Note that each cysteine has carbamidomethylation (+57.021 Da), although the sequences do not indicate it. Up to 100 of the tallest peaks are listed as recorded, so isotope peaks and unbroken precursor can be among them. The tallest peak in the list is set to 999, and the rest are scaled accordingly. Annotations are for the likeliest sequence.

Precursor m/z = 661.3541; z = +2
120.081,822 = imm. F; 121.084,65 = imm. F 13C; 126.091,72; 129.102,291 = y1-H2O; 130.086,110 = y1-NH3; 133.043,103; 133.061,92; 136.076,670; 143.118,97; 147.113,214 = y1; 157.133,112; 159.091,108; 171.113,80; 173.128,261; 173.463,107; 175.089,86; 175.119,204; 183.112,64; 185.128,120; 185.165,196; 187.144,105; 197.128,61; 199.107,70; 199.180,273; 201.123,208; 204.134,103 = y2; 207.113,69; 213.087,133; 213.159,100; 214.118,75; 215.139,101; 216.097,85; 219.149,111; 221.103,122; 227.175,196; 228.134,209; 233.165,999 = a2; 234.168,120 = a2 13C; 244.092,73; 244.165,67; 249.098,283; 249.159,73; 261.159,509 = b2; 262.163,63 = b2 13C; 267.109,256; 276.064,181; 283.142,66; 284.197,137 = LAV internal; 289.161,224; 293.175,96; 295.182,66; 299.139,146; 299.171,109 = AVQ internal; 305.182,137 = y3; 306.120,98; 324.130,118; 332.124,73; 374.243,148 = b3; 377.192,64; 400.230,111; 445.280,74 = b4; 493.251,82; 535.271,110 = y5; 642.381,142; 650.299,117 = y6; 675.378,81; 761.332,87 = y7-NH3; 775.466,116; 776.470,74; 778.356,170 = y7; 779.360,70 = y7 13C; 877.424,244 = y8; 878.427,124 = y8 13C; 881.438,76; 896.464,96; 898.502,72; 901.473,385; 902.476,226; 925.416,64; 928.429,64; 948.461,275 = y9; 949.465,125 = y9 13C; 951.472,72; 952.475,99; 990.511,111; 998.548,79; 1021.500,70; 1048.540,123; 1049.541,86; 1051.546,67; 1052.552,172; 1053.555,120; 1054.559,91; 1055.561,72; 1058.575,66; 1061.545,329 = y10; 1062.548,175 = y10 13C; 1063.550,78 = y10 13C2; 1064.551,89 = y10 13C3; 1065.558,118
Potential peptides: {"FILAVQDTETGK": 0.99}
PTMs: none
Elemental formula: C59H96N14O20
Calculated mass: 1320.6925 Da
Backbone bonds with an ion: 9 of 11
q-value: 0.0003
Neutral mass: 1320.694 Da

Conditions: The proteins underwent trypsin digestion. Data were collected with HCD fragmentation on Orbitrap Fusion.